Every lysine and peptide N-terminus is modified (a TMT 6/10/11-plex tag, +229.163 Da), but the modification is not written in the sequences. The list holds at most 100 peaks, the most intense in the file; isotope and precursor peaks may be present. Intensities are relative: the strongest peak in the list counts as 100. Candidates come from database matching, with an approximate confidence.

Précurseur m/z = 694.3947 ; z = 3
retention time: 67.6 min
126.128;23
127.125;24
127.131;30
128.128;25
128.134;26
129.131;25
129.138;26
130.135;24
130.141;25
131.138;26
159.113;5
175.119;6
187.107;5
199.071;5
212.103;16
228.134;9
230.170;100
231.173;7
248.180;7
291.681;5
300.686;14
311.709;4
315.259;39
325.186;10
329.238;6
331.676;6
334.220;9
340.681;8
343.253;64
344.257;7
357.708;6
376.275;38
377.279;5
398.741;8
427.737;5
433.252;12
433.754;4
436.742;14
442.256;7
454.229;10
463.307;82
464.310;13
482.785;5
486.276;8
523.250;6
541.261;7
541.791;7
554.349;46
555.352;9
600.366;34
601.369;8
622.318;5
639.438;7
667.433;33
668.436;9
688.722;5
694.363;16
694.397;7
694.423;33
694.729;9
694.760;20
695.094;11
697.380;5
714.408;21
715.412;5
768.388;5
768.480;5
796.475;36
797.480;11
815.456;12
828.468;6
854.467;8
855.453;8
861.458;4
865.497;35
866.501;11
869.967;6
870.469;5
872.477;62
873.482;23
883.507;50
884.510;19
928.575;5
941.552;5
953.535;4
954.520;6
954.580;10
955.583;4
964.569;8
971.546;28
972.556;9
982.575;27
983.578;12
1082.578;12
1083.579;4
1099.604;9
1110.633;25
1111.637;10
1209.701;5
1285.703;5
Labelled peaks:
126.13,reporter
127.13,reporter
127.13,reporter
128.13,reporter
128.13,reporter
129.13,reporter
129.14,reporter
130.14,reporter
130.14,reporter
131.14,reporter
159.11,int. SV-28
187.11,int. SV
212.10,int. PN
228.13,int. NL
230.17,tag ion
231.17,tag ion+i
291.68,y3-18^2
300.69,y3^2
315.26,a1
325.19,int. PNL
343.25,b1
344.26,b1+i
357.71,y4^2
376.28,y1
377.28,y1+i
427.74,y6-18^2
436.74,y6^2
454.23,int. PNLE
463.31,y2
464.31,y2+i
486.28,y7^2
541.26,int. PNLES
541.79,y8-17^2
554.35,b3
555.35,b3+i
600.37,y3
601.37,y3+i
639.44,a4
667.43,b4
668.44,b4+i
688.72,prec-17^3
694.40,prec^3
694.73,prec^3+i
697.38,y4-17
714.41,y4
715.41,y4+i
768.48,a5
796.48,b5
797.48,b5+i
815.46,y5
854.47,y6-18
855.45,y6-17
861.46,y14-17^2
865.50,b6-18
866.50,b6-18+i
869.97,y14^2
870.47,y14^2+i
872.48,y6
873.48,y6+i
883.51,b6
884.51,b6+i
953.54,y7-18
954.52,y7-17
954.58,a7
955.58,a7+i
964.57,b7-18
971.55,y7
972.56,y7+i
982.58,b7
983.58,b7+i
1082.58,y8-17
1083.58,y8-17+i
1099.60,y8
1110.63,b8
1111.64,b8+i
1209.70,b9
1285.70,y10
Putative IDs:
1) IPNLESVQVGTNHSK [99%]
Mods: only the fixed ones
Calculated mass: 2080.1682 Da
Cleavages seen: 13 of 14
Taxon: Drosophila melanogaster
Neutral mass: 2080.162 Da

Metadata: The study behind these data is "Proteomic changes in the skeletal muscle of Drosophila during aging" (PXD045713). Sample: Drosophila melanogaster. Sample conditions: run type: fraction series; strain: w1118; material: thorax (skeletal muscle), male; mixed conditions: age 1 week and 8 weeks; fraction: 1. The digest was prepared with trypsin. The peptide ions were fragmented by HCD; the mass spectrometer was Orbitrap Fusion.